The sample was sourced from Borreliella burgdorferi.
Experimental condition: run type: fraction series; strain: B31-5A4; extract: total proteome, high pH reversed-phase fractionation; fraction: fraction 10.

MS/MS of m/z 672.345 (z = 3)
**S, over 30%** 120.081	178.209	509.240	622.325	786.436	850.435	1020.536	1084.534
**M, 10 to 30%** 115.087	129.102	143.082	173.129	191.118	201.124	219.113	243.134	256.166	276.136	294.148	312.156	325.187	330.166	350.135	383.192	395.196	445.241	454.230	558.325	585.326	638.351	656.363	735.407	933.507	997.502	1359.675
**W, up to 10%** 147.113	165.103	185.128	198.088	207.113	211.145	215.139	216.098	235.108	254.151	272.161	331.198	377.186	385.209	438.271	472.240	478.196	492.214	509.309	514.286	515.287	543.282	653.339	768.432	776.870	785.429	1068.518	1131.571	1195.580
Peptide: AALESIAFQSFDILNTM[Oxidation]K (very high, 99%)
Elemental formula: C90H143N21O29S; Monoisotopic mass: 2014.0081 Da; Matched intensity: 83%; Residues whose order the peaks leave open: F8-Q9
Matched peaks:
mz,ion
115.087,a2
120.081,imm(F)
129.102,y1-H2O
143.082,b2
147.113,y1
173.129,internal SI-CO
185.128,internal AL
191.118,internal AF-CO
198.088,internal QS-H2O
201.124,internal SI
207.113,internal SF-CO
215.139,internal LE-CO
216.098,internal QS
219.113,internal AF
235.108,internal SF
243.134,internal LE
254.151,internal SIA-H2O
256.166,b3
272.161,internal SIA
276.136,y2-H2O
294.148,y2
312.156,internal LES-H2O
330.166,internal LES
331.198,y3-CH4SO
350.135,internal SFD
377.186,y3-H2O
385.209,b4
395.196,y3
445.241,y4-CH4SO
454.230,b5-H2O
472.240,b5
478.196,internal QSFD
492.214,y4-NH3
509.240,y4
558.325,y5-CH4SO
585.326,b6
622.325,y5
638.351,b7-H2O
656.363,b7
735.407,y6
786.436,y7-CH4SO
850.435,y7
933.507,y8-CH4SO
997.502,y8
1020.536,y9-CH4SO
1084.534,y9
1359.675,y11